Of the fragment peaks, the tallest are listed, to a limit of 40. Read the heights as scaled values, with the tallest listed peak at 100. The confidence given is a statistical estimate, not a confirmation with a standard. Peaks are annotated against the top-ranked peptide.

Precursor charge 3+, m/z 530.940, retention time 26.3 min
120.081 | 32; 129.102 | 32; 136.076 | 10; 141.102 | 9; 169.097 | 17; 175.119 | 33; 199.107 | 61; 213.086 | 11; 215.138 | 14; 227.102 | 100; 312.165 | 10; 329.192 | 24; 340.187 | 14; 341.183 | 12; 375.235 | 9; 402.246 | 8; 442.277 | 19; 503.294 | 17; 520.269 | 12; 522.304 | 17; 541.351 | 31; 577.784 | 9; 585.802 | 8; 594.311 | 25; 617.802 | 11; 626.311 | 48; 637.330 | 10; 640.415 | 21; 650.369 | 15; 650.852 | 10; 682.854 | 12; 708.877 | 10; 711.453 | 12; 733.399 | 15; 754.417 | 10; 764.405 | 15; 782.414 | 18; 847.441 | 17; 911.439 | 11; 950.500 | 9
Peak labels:
y1 +R 175.12
y3 +IN 402.25
y4 +T 503.29
y7 +NM(+15.99)F 911.44
y8++ +K 520.27
y9++ +D 577.78
y10++ +P 626.31
y11++ +L 682.85
b2 +PE 227.10
b3 +L 340.19
y6-CH4SO 733.40
y7-CH4SO 847.44
y10-CH4SO++ 594.31
y10-NH3++ 617.80
y11-CH4SO++ 650.85
a2 199.11
int PD 213.09
int TI 215.14
int PDK 341.18
immonium F 120.08
Match: PELPDKNM(+15.99)FTINR
Certainty: fairly confident
Modifications: oxidation on M8; Elemental formula: C69H111N19O22S; Calculated mass: 1589.7872 Da; Intensity explained: 61%; Cleavages seen: 8 of 12; From protein: Cadherin-1 (CDH1, P12830); Protein positions: 309-321; Protein's organism: Homo sapiens; Precursor neutral mass: 1589.798 Da; Order not shown by the fragments: P1-E2, N7-F9, I11-N12

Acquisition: Organism: Homo sapiens. Conditions of this sample: material: urine; clinical group: healthy; extract: protein fraction (ultrafiltration retentate, digested); fraction: fraction 6; method: LC-MS/MS, Q Exactive. Fragment ions were generated by HCD.